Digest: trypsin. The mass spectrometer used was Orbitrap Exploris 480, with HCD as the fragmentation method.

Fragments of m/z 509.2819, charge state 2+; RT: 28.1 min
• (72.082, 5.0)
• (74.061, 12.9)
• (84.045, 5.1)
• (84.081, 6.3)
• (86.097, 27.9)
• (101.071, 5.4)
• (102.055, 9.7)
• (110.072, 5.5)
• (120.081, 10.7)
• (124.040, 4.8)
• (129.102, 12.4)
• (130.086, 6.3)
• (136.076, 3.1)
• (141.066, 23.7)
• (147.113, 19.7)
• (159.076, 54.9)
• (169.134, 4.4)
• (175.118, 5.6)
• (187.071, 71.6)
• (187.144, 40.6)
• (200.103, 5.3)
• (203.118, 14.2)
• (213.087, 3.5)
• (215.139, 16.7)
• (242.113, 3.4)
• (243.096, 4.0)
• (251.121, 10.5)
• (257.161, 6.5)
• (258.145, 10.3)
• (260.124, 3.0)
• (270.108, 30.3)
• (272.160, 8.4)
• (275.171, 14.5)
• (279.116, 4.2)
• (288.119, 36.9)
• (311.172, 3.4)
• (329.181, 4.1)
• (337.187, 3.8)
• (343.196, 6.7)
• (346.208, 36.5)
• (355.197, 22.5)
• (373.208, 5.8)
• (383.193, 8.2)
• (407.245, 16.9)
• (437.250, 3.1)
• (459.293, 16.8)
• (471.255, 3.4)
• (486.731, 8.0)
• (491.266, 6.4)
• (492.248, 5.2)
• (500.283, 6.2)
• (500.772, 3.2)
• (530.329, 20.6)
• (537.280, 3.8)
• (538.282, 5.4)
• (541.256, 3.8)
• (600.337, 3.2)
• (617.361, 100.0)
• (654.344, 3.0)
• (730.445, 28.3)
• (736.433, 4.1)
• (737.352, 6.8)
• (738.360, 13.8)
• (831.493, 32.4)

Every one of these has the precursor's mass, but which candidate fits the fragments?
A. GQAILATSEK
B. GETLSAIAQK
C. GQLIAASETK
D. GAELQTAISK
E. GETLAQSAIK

B, peptide GETLSAIAQK. Series b and y, matched ions: 1 for A, 10 for B, 1 for C, 1 for D and 6 for E.

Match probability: 99%
Ions assigned: 74.06 is immonium T | 84.05 is immonium E-H2O | 84.08 is immonium K-NH3 | 86.10 is immonium L/I | 101.07 is immonium Q | 102.06 is immonium E | 129.10 is y1-H2O+ | 130.09 is y1-NH3+ | 147.11 is y1+ | 159.08 is a2+ | 187.07 is b2+ | 187.14 is TL-CO internal | 200.10 is AQ internal | 215.14 is TL internal | 257.16 is y2-H2O+ | 258.15 is y2-NH3+ | 260.12 is a3+ | 270.11 is b3-H2O+ | 272.16 is LSA internal | 275.17 is y2+ | 288.12 is b3+ | 329.18 is y3-NH3+ | 343.20 is SAIA internal | 346.21 is y3+ | 373.21 is TLSA internal | 383.19 is b4-H2O+ | 407.25 is y8-H2O++ | 459.29 is y4+ | 500.77 is precursor-NH3++ | 530.33 is y5+ | 541.26 is b6-H2O+ | 600.34 is y6-NH3+ | 617.36 is y6+ | 654.34 is b7-H2O+ | 730.45 is y7+ | 831.49 is y8+